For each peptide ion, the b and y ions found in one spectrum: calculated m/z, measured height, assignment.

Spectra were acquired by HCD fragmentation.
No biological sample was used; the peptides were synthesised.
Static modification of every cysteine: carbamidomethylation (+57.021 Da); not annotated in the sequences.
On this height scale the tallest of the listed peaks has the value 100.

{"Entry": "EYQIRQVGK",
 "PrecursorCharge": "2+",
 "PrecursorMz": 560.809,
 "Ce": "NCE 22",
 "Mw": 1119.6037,
 "ions": [
  {"mz": 496.29, "intensity": 100.0, "ion": "y8++"},
  {"mz": 204.13, "intensity": 84.0, "ion": "y2"},
  {"mz": 917.48, "intensity": 51.3, "ion": "b7"},
  {"mz": 587.36, "intensity": 36.3, "ion": "y5"},
  {"mz": 414.76, "intensity": 35.3, "ion": "y7++"},
  {"mz": 700.45, "intensity": 31.3, "ion": "y6"},
  {"mz": 974.51, "intensity": 28.9, "ion": "b8"},
  {"mz": 147.11, "intensity": 28.8, "ion": "y1"},
  {"mz": 828.51, "intensity": 28.5, "ion": "y7"},
  {"mz": 421.17, "intensity": 19.4, "ion": "b3"},
  {"mz": 293.11, "intensity": 16.9, "ion": "b2"},
  {"mz": 303.20, "intensity": 16.5, "ion": "y3"},
  {"mz": 818.42, "intensity": 10.2, "ion": "b6"},
  {"mz": 690.36, "intensity": 8.5, "ion": "b5"},
  {"mz": 487.76, "intensity": 7.7, "ion": "b8++"},
  {"mz": 431.26, "intensity": 6.8, "ion": "y4"},
  {"mz": 534.26, "intensity": 4.8, "ion": "b4"},
  {"mz": 459.25, "intensity": 4.7, "ion": "b7++"},
  {"mz": 409.71, "intensity": 3.5, "ion": "b6++"}
]}

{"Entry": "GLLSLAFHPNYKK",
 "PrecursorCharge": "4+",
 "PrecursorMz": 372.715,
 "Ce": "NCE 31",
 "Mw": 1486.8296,
 "ions": [
  {"mz": 649.37, "intensity": 100.0, "ion": "y5"},
  {"mz": 147.11, "intensity": 49.6, "ion": "y1"},
  {"mz": 502.77, "intensity": 36.2, "ion": "y8++"},
  {"mz": 171.11, "intensity": 25.6, "ion": "b2"},
  {"mz": 393.72, "intensity": 23.9, "ion": "y6++"},
  {"mz": 602.83, "intensity": 21.1, "ion": "y10++"},
  {"mz": 786.43, "intensity": 19.4, "ion": "y6"},
  {"mz": 559.31, "intensity": 12.7, "ion": "y9++"},
  {"mz": 933.49, "intensity": 12.5, "ion": "y7"},
  {"mz": 275.21, "intensity": 11.8, "ion": "y2"},
  {"mz": 1004.53, "intensity": 11.1, "ion": "y8"},
  {"mz": 552.31, "intensity": 11.0, "ion": "y4"},
  {"mz": 438.27, "intensity": 10.0, "ion": "y3"},
  {"mz": 467.25, "intensity": 9.1, "ion": "y7++"},
  {"mz": 325.19, "intensity": 5.1, "ion": "y5++"}
]}

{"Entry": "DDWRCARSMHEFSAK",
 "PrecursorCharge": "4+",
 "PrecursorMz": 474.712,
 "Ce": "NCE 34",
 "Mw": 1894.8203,
 "ions": [
  {"mz": 147.11, "intensity": 100.0, "ion": "y1"},
  {"mz": 658.27, "intensity": 48.6, "ion": "b10++"},
  {"mz": 589.75, "intensity": 41.4, "ion": "b9++"},
  {"mz": 305.18, "intensity": 34.7, "ion": "y3"},
  {"mz": 452.25, "intensity": 28.3, "ion": "y4"},
  {"mz": 218.15, "intensity": 26.5, "ion": "y2"},
  {"mz": 482.20, "intensity": 24.6, "ion": "b11+++"},
  {"mz": 722.80, "intensity": 21.0, "ion": "b11++"},
  {"mz": 439.19, "intensity": 19.2, "ion": "b10+++"},
  {"mz": 560.23, "intensity": 11.2, "ion": "b13+++"},
  {"mz": 524.22, "intensity": 10.2, "ion": "b8++"},
  {"mz": 531.22, "intensity": 7.9, "ion": "b12+++"},
  {"mz": 231.06, "intensity": 7.5, "ion": "b2"},
  {"mz": 555.93, "intensity": 5.2, "ion": "y13+++"},
  {"mz": 480.71, "intensity": 4.9, "ion": "b7++"},
  {"mz": 359.68, "intensity": 4.3, "ion": "y6++"},
  {"mz": 582.28, "intensity": 2.9, "ion": "y10++"},
  {"mz": 583.91, "intensity": 2.9, "ion": "b14+++"},
  {"mz": 226.63, "intensity": 2.4, "ion": "y4++"},
  {"mz": 839.85, "intensity": 2.3, "ion": "b13++"},
  {"mz": 441.87, "intensity": 2.0, "ion": "y11+++"},
  {"mz": 425.20, "intensity": 1.7, "ion": "y7++"}
]}

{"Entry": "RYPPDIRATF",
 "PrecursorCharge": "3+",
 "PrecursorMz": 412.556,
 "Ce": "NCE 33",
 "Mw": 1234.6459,
 "ions": [
  {"mz": 320.17, "intensity": 100.0, "ion": "b2"},
  {"mz": 166.09, "intensity": 82.2, "ion": "y1"},
  {"mz": 607.36, "intensity": 44.7, "ion": "y5"},
  {"mz": 629.30, "intensity": 37.7, "ion": "b5"},
  {"mz": 722.38, "intensity": 24.9, "ion": "y6"},
  {"mz": 819.44, "intensity": 14.4, "ion": "y7"},
  {"mz": 494.27, "intensity": 12.8, "ion": "y4"}
]}

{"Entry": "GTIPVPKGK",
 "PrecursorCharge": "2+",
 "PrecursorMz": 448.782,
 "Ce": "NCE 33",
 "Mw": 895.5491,
 "ions": [
  {"mz": 429.28, "intensity": 100.0, "ion": "y4"},
  {"mz": 625.40, "intensity": 58.3, "ion": "y6"},
  {"mz": 313.21, "intensity": 13.2, "ion": "y6++"},
  {"mz": 204.13, "intensity": 7.4, "ion": "y2"},
  {"mz": 528.35, "intensity": 7.0, "ion": "y5"},
  {"mz": 159.08, "intensity": 4.5, "ion": "b2"},
  {"mz": 332.23, "intensity": 3.1, "ion": "y3"},
  {"mz": 738.49, "intensity": 2.4, "ion": "y7"},
  {"mz": 369.75, "intensity": 1.5, "ion": "y7++"},
  {"mz": 147.11, "intensity": 1.1, "ion": "y1"},
  {"mz": 272.16, "intensity": 0.5, "ion": "b3"},
  {"mz": 369.21, "intensity": 0.4, "ion": "b4"},
  {"mz": 215.14, "intensity": 0.3, "ion": "y4++"}
]}

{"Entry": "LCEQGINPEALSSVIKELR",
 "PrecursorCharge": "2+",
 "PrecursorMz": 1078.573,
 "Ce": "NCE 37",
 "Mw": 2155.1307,
 "ions": [
  {"mz": 1341.77, "intensity": 100.0, "ion": "y12"},
  {"mz": 1455.82, "intensity": 48.4, "ion": "y13"},
  {"mz": 288.20, "intensity": 32.3, "ion": "y2"},
  {"mz": 931.56, "intensity": 28.7, "ion": "y8"},
  {"mz": 274.12, "intensity": 28.1, "ion": "b2"},
  {"mz": 1115.68, "intensity": 24.8, "ion": "y10"},
  {"mz": 175.12, "intensity": 23.5, "ion": "y1"},
  {"mz": 1044.64, "intensity": 19.1, "ion": "y9"},
  {"mz": 1625.92, "intensity": 18.5, "ion": "y15"},
  {"mz": 658.42, "intensity": 13.1, "ion": "y5"},
  {"mz": 403.16, "intensity": 12.7, "ion": "b3"},
  {"mz": 588.24, "intensity": 11.7, "ion": "b5"},
  {"mz": 545.34, "intensity": 11.3, "ion": "y4"},
  {"mz": 417.25, "intensity": 11.1, "ion": "y3"},
  {"mz": 844.53, "intensity": 10.5, "ion": "y7"},
  {"mz": 1244.72, "intensity": 8.7, "ion": "y11"},
  {"mz": 757.49, "intensity": 7.1, "ion": "y6"}
]}

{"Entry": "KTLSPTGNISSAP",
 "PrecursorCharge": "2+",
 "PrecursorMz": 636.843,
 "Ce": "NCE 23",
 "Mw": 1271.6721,
 "ions": [
  {"mz": 116.07, "intensity": 100.0, "ion": "y1"},
  {"mz": 1157.62, "intensity": 76.7, "ion": "b12"},
  {"mz": 579.31, "intensity": 36.5, "ion": "b12++"},
  {"mz": 187.11, "intensity": 23.0, "ion": "y2"},
  {"mz": 1086.58, "intensity": 16.8, "ion": "b11"},
  {"mz": 456.76, "intensity": 15.1, "ion": "b9++"},
  {"mz": 912.51, "intensity": 12.5, "ion": "b9"},
  {"mz": 430.27, "intensity": 12.2, "ion": "b4"},
  {"mz": 999.55, "intensity": 9.7, "ion": "b10"},
  {"mz": 543.79, "intensity": 9.2, "ion": "b11++"},
  {"mz": 500.28, "intensity": 8.7, "ion": "b10++"},
  {"mz": 843.42, "intensity": 7.9, "ion": "y9"},
  {"mz": 799.43, "intensity": 5.7, "ion": "b8"},
  {"mz": 343.23, "intensity": 5.2, "ion": "b3"},
  {"mz": 274.14, "intensity": 4.1, "ion": "y3"},
  {"mz": 361.17, "intensity": 4.0, "ion": "y4"},
  {"mz": 930.45, "intensity": 3.9, "ion": "y10"}
]}